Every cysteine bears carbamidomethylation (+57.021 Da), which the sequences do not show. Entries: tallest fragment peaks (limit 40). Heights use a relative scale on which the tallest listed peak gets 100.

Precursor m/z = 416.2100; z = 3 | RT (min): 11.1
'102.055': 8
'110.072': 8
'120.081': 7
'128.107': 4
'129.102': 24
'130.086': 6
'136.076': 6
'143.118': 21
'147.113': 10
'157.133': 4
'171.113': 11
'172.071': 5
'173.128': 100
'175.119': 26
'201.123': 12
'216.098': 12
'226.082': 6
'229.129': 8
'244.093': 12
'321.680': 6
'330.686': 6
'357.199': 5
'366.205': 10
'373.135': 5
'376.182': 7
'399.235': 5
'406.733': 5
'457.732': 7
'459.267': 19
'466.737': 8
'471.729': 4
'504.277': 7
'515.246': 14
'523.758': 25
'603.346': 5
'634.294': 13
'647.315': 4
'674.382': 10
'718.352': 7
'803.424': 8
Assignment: SLNEEAVKKDN (very likely)
Formula: C51H87N15O21
Calculated mass: 1245.6201 Da
Taxon: Homo sapiens
Order taken from the database: S1-L2, K9-N11
What each peak is: 173.13 is a2; 523.76 is y9++; 143.12 is internal AV-CO; 515.25 is y9-NH3++; 244.09 is internal NE; 201.12 is b2; 216.10 is internal NE-CO; 171.11 is internal AV; 674.38 is y6; 466.74 is y8++; 803.42 is y7; 102.06 is Imm-E; 504.28 is y4; 376.18 is y3; 457.73 is y8-H2O++; 226.08 is internal NE-H2O; 603.35 is y5; 373.14 is internal NEE

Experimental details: This sample is of Homo sapiens origin. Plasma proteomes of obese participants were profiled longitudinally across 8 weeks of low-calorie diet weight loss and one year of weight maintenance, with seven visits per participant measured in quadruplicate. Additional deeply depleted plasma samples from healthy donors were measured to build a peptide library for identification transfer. Plasma diluted, SDC reduction/alkylation, trypsin/LysC digestion, StageTip cleanup on automated platform; EASY-nLC 1000, 40 cm C18 column, 45 min gradient, Q Exactive HF, positive mode, top15 DDA. Acquired with HCD fragmentation.